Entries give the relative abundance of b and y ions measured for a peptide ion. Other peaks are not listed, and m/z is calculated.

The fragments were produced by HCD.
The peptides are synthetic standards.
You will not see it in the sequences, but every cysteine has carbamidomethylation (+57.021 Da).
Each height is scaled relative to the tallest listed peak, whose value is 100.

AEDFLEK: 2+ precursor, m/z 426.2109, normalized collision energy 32
147.113; 40 = y(1)
201.087; 54 = b(2)
276.155; 65 = y(2)
316.114; 14 = b(3)
389.239; 44 = y(3)
536.308; 44 = y(4)
651.335; 100 = y(5)
780.377; 35 = y(6)

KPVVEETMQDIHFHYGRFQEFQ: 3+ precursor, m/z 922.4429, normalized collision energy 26
147.076; 48 = y(1)
226.155; 33 = b(2)
294.145; 15 = y(2)
325.223; 35 = b(3)
424.292; 36 = b(4)
553.334; 11 = b(5)
579.279; 4 = b(10)(2+)
606.283; 14 = y(9)(2+)
679.817; 19 = y(10)(2+)
682.377; 10 = b(6)
698.314; 4 = y(5)
704.350; 57 = b(12)(2+)
748.347; 37 = y(11)(2+)
777.885; 28 = b(13)(2+)
783.425; 7 = b(7)
804.889; 100 = y(12)(2+)
846.414; 21 = b(14)(2+)
854.416; 6 = y(6)
862.402; 10 = y(13)(2+)
911.437; 47 = y(7)
914.465; 11 = b(8)
926.432; 9 = y(14)(2+)
927.946; 12 = b(15)(2+)
991.952; 18 = y(15)(2+)
1042.476; 31 = y(16)(2+)
1074.500; 40 = y(8)
1106.997; 27 = y(17)(2+)
1157.551; 40 = b(10)
1171.518; 56 = y(18)(2+)
1211.559; 47 = y(9)
1221.053; 58 = y(19)(2+)
1236.592; 8 = b(20)(2+)
1270.587; 51 = y(20)(2+)
1310.126; 9 = b(21)(2+)
1319.113; 44 = y(21)(2+)
1358.628; 19 = y(10)
1495.687; 6 = y(11)

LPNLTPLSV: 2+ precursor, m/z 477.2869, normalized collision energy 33
118.086; 71 = y(1)
205.118; 100 = y(2)
211.144; 22 = b(2)
325.187; 48 = b(3)
438.271; 23 = b(4)
539.319; 61 = b(5)
636.372; 12 = b(6)
749.456; 12 = b(7)

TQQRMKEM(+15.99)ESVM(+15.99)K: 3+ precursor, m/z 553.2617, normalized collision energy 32
147.113; 38 = y(1)
230.114; 50 = b(2)
257.640; 6 = b(4)(2+)
294.148; 24 = y(2)
387.208; 9 = b(6)(2+)
451.729; 29 = b(7)(2+)
480.249; 18 = y(4)
507.236; 6 = y(8)(2+)
525.247; 9 = b(8)(2+)
572.756; 3 = y(9)(2+)
589.768; 15 = b(9)(2+)
609.291; 15 = y(5)
633.284; 26 = b(10)(2+)
645.314; 15 = b(5)
682.818; 100 = b(11)(2+)
714.836; 53 = y(11)(2+)
756.327; 26 = y(6)
773.409; 26 = b(6)
778.865; 6 = y(12)(2+)
885.369; 9 = y(7)
902.451; 6 = b(7)

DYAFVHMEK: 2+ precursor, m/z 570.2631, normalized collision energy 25
147.113; 12 = y(1)
276.155; 8 = y(2)
279.098; 96 = b(2)
350.135; 61 = b(3)
395.699; 8 = y(6)(2+)
407.196; 17 = y(3)
431.218; 56 = y(7)(2+)
497.203; 16 = b(4)
512.750; 38 = y(8)(2+)
544.255; 43 = y(4)
596.271; 5 = b(5)
643.323; 46 = y(5)
733.330; 8 = b(6)
790.392; 72 = y(6)
861.429; 100 = y(7)
864.371; 4 = b(7)
993.413; 8 = b(8)

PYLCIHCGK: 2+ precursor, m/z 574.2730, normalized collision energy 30
147.113; 14 = y(1)
204.134; 9 = y(2)
261.123; 69 = b(2)
364.165; 26 = y(3)
374.207; 10 = b(3)
387.673; 8 = y(6)(2+)
444.215; 14 = y(7)(2+)
501.224; 34 = y(4)
525.747; 14 = y(8)(2+)
534.238; 9 = b(4)
614.308; 14 = y(5)
647.322; 3 = b(5)
774.339; 52 = y(6)
784.381; 9 = b(6)
887.423; 100 = y(7)
1050.486; 45 = y(8)

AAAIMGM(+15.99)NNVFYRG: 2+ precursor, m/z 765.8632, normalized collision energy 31
143.081; 26 = b(2)
214.119; 100 = b(3)
232.140; 15 = y(2)
327.203; 41 = b(4)
395.204; 22 = y(3)
458.243; 5 = b(5)
508.735; 4 = y(8)(2+)
542.272; 49 = y(4)
602.766; 11 = y(10)(2+)
641.341; 11 = y(5)
659.308; 6 = y(11)(2+)
694.826; 2 = y(12)(2+)
755.383; 11 = y(6)
869.426; 22 = y(7)
1016.462; 7 = y(8)
1073.483; 78 = y(9)
1204.524; 75 = y(10)
1317.608; 6 = y(11)
1388.645; 2 = y(12)

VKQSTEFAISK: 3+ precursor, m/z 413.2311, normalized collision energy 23
147.113; 8 = y(1)
174.118; 2 = y(3)(2+)
209.637; 6 = y(4)(2+)
228.171; 8 = b(2)
234.145; 44 = y(2)
272.658; 8 = b(5)(2+)
283.171; 36 = y(5)(2+)
337.179; 22 = b(6)(2+)
347.229; 44 = y(3)
347.692; 2 = y(6)(2+)
356.229; 4 = b(3)
398.216; 3 = y(7)(2+)
410.714; 5 = b(7)(2+)
418.266; 77 = y(4)
443.261; 3 = b(4)
446.232; 2 = b(8)(2+)
505.761; 4 = y(9)(2+)
544.309; 10 = b(5)
546.290; 3 = b(10)(2+)
565.334; 100 = y(5)
569.809; 50 = y(10)(2+)
673.352; 29 = b(6)
694.377; 29 = y(6)
795.425; 2 = y(7)
820.420; 6 = b(7)
882.457; 1 = y(8)
891.457; 4 = b(8)
1010.515; 1 = y(9)